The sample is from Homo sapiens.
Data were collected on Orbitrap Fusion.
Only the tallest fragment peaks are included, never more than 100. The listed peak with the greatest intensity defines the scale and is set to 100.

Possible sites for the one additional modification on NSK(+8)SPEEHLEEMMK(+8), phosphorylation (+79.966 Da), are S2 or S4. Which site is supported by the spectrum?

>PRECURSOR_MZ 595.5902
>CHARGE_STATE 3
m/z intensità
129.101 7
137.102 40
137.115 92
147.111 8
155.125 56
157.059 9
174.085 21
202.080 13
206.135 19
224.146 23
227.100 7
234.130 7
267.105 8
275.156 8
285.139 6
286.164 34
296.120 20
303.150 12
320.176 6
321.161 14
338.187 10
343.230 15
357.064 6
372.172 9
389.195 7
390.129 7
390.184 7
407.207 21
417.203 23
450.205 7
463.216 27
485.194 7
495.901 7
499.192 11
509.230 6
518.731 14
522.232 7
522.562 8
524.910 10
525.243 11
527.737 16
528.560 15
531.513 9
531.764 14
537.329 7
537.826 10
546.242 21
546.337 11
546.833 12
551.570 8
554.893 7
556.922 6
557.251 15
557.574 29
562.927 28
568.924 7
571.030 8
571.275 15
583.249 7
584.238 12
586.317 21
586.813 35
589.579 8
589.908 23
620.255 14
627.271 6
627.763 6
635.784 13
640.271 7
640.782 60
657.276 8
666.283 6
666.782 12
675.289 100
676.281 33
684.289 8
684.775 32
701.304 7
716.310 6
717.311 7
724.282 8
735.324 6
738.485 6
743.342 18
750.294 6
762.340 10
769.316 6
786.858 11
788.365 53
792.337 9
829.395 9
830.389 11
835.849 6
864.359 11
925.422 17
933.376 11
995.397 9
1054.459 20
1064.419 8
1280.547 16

The position is S4, as in NSK(+8)S(ph)PEEHLEEMMK(+8). The ions b2 at 202.080, b3 at 338.187 and y12++ at 792.337 fit S4 and not S2.

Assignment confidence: 0.99
Matched peaks:
y1-H2O 137.115
y1 155.125
a2 174.085
b2 202.080
internal-SK(+8)-H2O 206.135
internal-SK(+8) 224.146
internal-PE 227.100
internal-EH 267.105
y2 286.164
b3-H2O 320.176
b3-NH3 321.161
b3 338.187
internal-LEE 372.172
internal-EEM 390.129
b4-H3PO4 407.207
y3 417.203
b8-H3PO4++ 450.205
y7++ 463.216
b8++ 499.192
internal-EEHL 509.230
y8-H2O++ 518.731
y8++ 527.737
y12+++ 528.560
y4 546.242
y13+++ 557.574
prec-H3PO4+++ 562.927
y9-H2O++ 583.249
prec-H2O+++ 589.579
prec-NH3+++ 589.908
b10++ 620.255
b11-H3PO4++ 635.784
y10++ 640.782
y5-H2O 657.276
y5 675.289
y5 isotope 676.281
b11++ 684.775
b12-H3PO4++ 701.304
y11++ 724.282
internal-PEEHLE 735.324
y12-H3PO4++ 743.342
b12++ 750.294
b7-H3PO4 762.340
y13-H3PO4++ 786.858
y6 788.365
y12++ 792.337
y13++ 835.849
y7 925.422
y8 1054.459
y10 1280.547